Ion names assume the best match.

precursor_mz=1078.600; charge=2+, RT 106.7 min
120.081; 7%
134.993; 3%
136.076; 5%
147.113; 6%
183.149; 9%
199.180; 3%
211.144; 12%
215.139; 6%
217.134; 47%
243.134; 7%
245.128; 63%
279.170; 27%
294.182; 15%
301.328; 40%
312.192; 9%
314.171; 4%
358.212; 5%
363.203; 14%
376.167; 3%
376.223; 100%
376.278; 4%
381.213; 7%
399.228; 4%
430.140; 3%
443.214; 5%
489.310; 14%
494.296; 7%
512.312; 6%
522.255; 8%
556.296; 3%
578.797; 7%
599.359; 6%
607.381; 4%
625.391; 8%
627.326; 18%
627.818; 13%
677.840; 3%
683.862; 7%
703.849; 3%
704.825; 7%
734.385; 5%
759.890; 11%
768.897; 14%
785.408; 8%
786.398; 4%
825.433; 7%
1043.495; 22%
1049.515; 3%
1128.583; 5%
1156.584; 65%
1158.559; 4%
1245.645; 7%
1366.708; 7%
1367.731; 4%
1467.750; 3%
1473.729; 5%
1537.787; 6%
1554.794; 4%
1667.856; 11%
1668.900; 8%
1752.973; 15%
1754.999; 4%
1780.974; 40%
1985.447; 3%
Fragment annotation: 120.081: Imm-F, 183.149: int. LP-CO, 211.144: int. LP, 215.139: int. TL, 217.134: int. PF-CO, 243.134: int. EL, 245.128: int. PF, 279.170: y2, 294.182: int. PLT-H2O, 312.192: int. PLT, 358.212: y3-H2O, 376.223: y3, 489.310: y4, 522.255: b9(2+), 578.797: b10(2+), 599.359: b5, 625.391: int. PLTSLL, 627.326: b11(2+), 683.862: b12(2+), 734.385: b13(2+), 768.897: b14-H2O(2+), 785.408: b7, 825.433: b15-H2O(2+), 1043.495: b9, 1128.583: a10, 1156.584: b10, 1366.708: b12, 1467.750: b13, 1537.787: b14-NH3, 1554.794: b14, 1667.856: b15, 1752.973: a16, 1780.974: b16
Sequence: RDTLLGEEELPLTSLLPFL
Confidence: confident, 99%
Other candidates: none close
PTMs: none | Protein match: C2 calcium-dependent domain-containing protein 4C (C2cd4c, Q5HZI2) | Location: 401-419 | Organism: Mus musculus | Observed mass: 2155.185 Da

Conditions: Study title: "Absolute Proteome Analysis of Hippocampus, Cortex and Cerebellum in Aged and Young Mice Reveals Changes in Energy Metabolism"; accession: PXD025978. Sample from Mus musculus. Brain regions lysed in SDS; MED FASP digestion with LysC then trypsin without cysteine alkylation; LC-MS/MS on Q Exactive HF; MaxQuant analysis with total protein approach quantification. The sample: strain: C57BL/10J; extract: SDS lysate, MED FASP LysC and trypsin digest. Protease used: trypsin. Precursors were fragmented using HCD; instrument: Q Exactive HF.